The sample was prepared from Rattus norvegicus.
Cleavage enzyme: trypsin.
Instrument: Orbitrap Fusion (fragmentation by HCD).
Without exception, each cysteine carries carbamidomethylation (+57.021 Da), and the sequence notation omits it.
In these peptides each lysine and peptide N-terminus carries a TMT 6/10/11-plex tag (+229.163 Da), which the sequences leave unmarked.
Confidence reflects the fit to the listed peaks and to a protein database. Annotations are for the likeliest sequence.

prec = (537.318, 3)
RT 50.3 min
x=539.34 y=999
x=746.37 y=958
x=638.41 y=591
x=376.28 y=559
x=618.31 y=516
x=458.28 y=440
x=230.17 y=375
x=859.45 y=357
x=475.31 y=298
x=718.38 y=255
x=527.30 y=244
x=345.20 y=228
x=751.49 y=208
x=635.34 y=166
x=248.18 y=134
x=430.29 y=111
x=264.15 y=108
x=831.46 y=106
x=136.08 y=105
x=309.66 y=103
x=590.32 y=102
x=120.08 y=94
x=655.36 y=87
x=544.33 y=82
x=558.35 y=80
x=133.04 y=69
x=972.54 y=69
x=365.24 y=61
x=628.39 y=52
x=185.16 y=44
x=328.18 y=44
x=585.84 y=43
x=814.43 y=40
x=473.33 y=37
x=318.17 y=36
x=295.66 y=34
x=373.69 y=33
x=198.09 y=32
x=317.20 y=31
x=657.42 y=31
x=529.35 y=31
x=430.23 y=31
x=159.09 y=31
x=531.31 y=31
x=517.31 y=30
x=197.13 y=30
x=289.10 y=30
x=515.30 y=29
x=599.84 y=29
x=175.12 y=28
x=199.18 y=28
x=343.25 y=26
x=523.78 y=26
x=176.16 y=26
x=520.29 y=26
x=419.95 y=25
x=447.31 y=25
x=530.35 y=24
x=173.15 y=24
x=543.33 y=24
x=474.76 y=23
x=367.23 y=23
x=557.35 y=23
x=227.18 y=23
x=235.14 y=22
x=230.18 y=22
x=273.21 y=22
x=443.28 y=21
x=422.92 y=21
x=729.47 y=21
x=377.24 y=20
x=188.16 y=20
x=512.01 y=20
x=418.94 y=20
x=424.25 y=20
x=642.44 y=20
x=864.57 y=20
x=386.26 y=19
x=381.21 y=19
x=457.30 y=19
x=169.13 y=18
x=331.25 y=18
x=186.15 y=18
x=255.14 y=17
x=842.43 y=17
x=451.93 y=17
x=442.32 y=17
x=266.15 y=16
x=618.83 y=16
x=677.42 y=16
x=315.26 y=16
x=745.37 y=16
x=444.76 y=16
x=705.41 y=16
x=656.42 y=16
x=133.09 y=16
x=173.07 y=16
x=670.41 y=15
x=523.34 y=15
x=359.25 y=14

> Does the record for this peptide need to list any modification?
No.

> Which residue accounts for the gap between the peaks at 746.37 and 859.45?
The spacing of 113.08 matches leucine or isoleucine (L/I), whose residue mass is 113.08.

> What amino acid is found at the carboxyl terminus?
Lysine (K).

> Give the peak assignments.
376.28,y1 +K
539.34,y2 +Y
638.41,y3 +V
751.49,y4 +L
864.57,y5 +L
345.20,b1 +D
458.28,b2 +L
618.31,b3 +C
746.37,b4 +Q
859.45,b5 +L
972.54,b6 +L
359.25,y1-NH3
842.43,b5-NH3
317.20,a1
430.29,a2
590.32,a3
718.38,a4
831.46,a5
199.18,int. LL-CO
227.18,int. LL
289.10,int. CQ
133.04,immonium C(cam)
136.08,immonium Y
230.17,intact tag

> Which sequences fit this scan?
* DLCQLLVYK [very strong]